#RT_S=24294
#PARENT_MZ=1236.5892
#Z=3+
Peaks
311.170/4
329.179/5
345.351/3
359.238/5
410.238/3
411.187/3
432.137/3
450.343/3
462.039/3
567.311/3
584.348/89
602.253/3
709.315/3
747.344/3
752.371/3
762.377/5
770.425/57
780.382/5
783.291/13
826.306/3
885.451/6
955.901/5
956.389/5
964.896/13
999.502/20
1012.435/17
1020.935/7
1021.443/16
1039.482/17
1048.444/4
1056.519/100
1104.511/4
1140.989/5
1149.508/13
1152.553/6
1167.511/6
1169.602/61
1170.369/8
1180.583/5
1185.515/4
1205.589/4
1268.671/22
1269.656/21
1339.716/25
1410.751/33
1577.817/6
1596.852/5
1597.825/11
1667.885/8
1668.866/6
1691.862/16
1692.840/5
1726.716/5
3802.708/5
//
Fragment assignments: 329.179 [ASVA internal] | 359.238 [y_3] | 410.238 [PQLA internal] | 432.137 [SNDD internal] | 584.348 [y_5] | 762.377 [b_7-H2O] | 770.425 [y_6] | 780.382 [b_7] | 885.451 [y_7] | 955.901 [b_18-NH3^2] | 999.502 [y_8] | 1012.435 [b_19-NH3^2] | 1020.935 [b_19^2] | 1021.443 [b_10-NH3] | 1039.482 [y_9-NH3] | 1056.519 [y_9] | 1140.989 [b_22-NH3^2] | 1149.508 [b_22^2] | 1167.511 [b_11] | 1169.602 [y_10] | 1268.671 [y_11] | 1339.716 [y_12] | 1410.751 [y_13] | 1596.852 [y_15] | 1667.885 [y_16] | 1726.716 [b_16]
Proposed peptides:
1. EITEHGIGNSESNDDQSNIASVAAVIGNDWPQLAR: probable, 90%
Modified residues: none
Monoisotopic mass: 3706.7459 Da
Intensity explained: 76%
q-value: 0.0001
Protein match: Death domain-containing protein (TRIADDRAFT_24276, B3RVS2)
Location: 501-535
Neutral mass: 3706.746 Da
Order not fixed by the main ion series: E1-I7, G8-E11, S12-Q16, S17-I19, S21-V22, P31-Q32, L33-R35

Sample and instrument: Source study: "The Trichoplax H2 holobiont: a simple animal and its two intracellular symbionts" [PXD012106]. The sample was taken from Trichoplax sp. H2. Sample details: material: whole animals. Digestion: trypsin. Which instrument and fragmentation? Q Exactive and HCD.